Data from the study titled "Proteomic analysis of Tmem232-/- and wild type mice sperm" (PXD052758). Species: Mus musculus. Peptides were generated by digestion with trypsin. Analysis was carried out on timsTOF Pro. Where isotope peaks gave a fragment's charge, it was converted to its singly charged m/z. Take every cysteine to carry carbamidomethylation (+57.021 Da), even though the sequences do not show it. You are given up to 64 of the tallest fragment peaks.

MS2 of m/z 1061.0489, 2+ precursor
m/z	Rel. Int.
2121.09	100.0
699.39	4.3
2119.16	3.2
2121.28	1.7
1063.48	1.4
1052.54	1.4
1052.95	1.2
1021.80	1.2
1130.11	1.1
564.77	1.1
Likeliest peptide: [+26.0157]-LVEWIVVQCGPDVGRPDR, 0.35
Fragment ions:
m/z 699.39: y6
m/z 564.77: y10^2
m/z 1052.54: prec-NH3^2
m/z 2121.09: prec